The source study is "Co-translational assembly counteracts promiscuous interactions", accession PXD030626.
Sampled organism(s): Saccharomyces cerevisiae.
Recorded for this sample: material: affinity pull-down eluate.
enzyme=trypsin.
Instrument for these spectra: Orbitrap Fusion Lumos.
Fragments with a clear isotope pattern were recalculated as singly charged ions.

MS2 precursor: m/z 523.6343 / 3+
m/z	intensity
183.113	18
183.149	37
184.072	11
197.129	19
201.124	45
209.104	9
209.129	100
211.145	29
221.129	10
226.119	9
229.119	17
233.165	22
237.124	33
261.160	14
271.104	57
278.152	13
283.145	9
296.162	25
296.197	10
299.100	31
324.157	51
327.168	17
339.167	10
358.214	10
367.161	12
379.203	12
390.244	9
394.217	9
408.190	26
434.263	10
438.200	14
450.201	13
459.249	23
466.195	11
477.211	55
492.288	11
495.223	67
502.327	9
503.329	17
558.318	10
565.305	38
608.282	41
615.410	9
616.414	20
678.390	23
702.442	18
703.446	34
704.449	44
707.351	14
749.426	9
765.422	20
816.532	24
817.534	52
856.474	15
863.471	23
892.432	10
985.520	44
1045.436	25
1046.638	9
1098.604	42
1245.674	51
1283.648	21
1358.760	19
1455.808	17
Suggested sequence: IPLFIEGGHIITMK
Match confidence: 0.99
Monoisotopic mass: 1567.8796 Da; Intensity explained: 19%; Protein match: Glucosidase 2 subunit alpha (ROT2, P38138); Observed mass: 1567.881 Da
Fragment ions: {"278.152": "y2", "379.203": "y3", "492.288": "y4", "856.474": "y8", "985.520": "y9", "1098.604": "y10", "1245.674": "y11", "1358.760": "y12", "1455.808": "y13", "211.145": "b2", "183.149": "a2"}